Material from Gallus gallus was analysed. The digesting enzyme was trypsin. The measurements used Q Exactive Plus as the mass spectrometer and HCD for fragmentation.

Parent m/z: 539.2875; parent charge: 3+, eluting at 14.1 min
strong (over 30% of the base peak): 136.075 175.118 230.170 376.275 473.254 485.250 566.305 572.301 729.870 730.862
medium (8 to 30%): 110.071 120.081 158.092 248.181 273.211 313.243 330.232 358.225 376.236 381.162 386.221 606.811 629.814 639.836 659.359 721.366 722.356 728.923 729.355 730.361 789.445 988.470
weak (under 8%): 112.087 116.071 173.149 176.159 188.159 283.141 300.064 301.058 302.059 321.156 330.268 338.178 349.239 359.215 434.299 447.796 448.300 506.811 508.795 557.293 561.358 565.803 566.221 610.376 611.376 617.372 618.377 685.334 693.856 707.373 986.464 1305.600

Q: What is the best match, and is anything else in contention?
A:
  (tmt)-QN(deam)GK(tmt)EDFYR, high

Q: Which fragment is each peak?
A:
Imm-R-NH3 112.087
Imm-F 120.081
Imm-Y 136.075
y1-NH3 158.092
y1 175.118
cleaved tag 230.170
y2-NH3 321.156
a1 330.232
y2 338.178
b1 358.225
b2 473.254
y3 485.250
b5²⁺ 508.795
b6-H2O²⁺ 557.293
b6²⁺ 566.305
y7²⁺ 572.301
y8²⁺ 629.814
b7²⁺ 639.836
b8²⁺ 721.366

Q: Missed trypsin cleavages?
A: Uncut after K4; total 1.

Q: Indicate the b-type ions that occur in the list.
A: b1, b2, b5, b6, b7 and b8.

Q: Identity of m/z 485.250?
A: The peak at m/z 485.250 is y3: the last 3 residues (FYR), charge 1+.